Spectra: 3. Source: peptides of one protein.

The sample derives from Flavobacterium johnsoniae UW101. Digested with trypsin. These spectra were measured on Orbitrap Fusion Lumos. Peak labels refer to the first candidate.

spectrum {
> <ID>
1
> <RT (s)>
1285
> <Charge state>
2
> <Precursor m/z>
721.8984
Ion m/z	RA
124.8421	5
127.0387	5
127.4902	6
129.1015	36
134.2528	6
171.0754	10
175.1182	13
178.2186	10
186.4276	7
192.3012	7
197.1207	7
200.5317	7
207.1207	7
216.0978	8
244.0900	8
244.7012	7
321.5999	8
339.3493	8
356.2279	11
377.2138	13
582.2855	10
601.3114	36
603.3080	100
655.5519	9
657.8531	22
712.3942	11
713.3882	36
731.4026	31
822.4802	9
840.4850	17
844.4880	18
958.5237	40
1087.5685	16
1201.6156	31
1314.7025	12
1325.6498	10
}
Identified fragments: y(1) = 175.1182, y(3) = 377.2138, y(5) = 603.3080, y(6) = 731.4026, y(7) = 844.4880, y(8) = 958.5237, y(9) = 1087.5685, y(10) = 1201.6156, y(10)²⁺ = 601.3114, y(11) = 1314.7025, y(11)²⁺ = 657.8531, b(3) = 356.2279, b(6) = 712.3942, b(7) = 840.4850, b(5)-NH3 = 582.2855, b(7)-H2O = 822.4802, parent-NH3²⁺ = 713.3882, internal NE-CO = 216.0978, internal NE = 244.0900
Likeliest peptide: KLNENLKPETTR
Assignment confidence: near certain

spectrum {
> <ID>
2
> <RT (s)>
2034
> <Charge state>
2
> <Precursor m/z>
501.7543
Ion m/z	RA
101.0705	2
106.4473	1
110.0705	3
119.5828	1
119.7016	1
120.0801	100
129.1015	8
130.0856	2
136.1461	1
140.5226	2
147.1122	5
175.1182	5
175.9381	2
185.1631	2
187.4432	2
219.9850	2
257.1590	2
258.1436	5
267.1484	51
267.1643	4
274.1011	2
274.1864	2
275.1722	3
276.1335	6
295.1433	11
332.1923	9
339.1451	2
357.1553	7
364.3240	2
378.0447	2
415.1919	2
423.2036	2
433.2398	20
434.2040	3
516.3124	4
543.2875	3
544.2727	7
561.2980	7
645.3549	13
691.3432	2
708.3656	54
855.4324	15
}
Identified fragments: y(1) = 147.1122, y(2) = 275.1722, y(3) = 332.1923, y(4) = 433.2398, y(5) = 561.2980, y(6) = 708.3656, y(7) = 855.4324, b(2) = 295.1433, y(1)-H2O = 129.1015, y(1)-NH3 = 130.0856, y(2)-H2O = 257.1590, y(2)-NH3 = 258.1436, y(5)-H2O = 543.2875, y(5)-NH3 = 544.2727, y(6)-NH3 = 691.3432, a(2) = 267.1484, internal FQ = 276.1335, internal QTGQ = 415.1919, internal FFQ = 423.2036, internal FQTG = 434.2040, imm Q = 101.0705, imm F = 120.0801
Likeliest peptide: FFFQTGQK
Assignment confidence: near certain

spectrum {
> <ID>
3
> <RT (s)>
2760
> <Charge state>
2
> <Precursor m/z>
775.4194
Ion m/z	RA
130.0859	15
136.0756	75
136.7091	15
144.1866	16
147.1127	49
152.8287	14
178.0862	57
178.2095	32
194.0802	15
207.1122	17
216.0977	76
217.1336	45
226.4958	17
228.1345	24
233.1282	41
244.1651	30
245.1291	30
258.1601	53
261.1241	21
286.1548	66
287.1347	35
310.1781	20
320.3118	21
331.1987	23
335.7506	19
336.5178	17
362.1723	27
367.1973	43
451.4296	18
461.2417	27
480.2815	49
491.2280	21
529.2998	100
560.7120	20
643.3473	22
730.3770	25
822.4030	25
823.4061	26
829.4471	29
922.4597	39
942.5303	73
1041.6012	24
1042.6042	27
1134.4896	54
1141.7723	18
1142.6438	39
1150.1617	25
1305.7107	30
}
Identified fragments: y(1) = 147.1127, y(2) = 310.1781, y(3) = 367.1973, y(4) = 480.2815, y(5) = 643.3473, y(6) = 730.3770, y(7) = 829.4471, y(8) = 942.5303, y(9) = 1041.6012, y(10) = 1142.6438, y(11) = 1305.7107, b(2) = 245.1291, y(1)-NH3 = 130.0859, b(4)-H2O = 491.2280, a(2) = 217.1336, internal PYT = 362.1723, internal PYTV = 461.2417, imm Y = 136.0756, y(9) M+1 = 1042.6042
Likeliest peptide: FPYTVIVSYLGYK
Assignment confidence: near certain

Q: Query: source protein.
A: SusC-like TonB-dependent receptor (Fjoh_4500, A5FBC3).

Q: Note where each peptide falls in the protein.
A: FFFQTGQK (68-75), FPYTVIVSYLGYK (76-88), KLNENLKPETTR (695-706).

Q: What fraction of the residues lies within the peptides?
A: 33 out of 1058 residues (3%).